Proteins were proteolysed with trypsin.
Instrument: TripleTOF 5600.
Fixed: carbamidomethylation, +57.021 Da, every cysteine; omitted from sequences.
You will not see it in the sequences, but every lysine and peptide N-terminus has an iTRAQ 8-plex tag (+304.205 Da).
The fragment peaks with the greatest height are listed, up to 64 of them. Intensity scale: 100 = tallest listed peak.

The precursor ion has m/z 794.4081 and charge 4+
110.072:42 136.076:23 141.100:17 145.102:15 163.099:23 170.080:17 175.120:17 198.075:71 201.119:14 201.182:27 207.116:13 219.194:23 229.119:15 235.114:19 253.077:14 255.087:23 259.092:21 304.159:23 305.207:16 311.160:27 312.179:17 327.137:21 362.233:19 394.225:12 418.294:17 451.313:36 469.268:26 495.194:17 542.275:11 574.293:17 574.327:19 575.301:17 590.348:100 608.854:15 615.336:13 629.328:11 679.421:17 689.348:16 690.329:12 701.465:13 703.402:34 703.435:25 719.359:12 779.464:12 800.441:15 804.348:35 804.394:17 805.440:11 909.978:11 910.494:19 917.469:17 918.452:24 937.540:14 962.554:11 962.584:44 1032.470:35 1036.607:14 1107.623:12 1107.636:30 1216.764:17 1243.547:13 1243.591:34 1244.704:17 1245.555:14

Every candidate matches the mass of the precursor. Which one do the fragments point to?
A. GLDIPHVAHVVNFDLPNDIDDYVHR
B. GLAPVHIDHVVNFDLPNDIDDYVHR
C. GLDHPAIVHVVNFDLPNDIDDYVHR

Option A.

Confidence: high, 99%
Labelled peaks:
* 110.072 = immonium H
* 136.076 = immonium Y
* 175.120 = y1+
* 312.179 = y2+
* 362.233 = b1+
* 394.225 = y3-NH3+
* 469.268 = b6++
* 590.348 = b3+
* 689.348 = y5+
* 703.435 = b4+
* 804.348 = y6+
* 909.978 = b14++
* 937.540 = b6+
* 1032.470 = y8+
* 1036.607 = b7+
* 1107.636 = b8+
* 1243.591 = y10+
* 1244.704 = b9+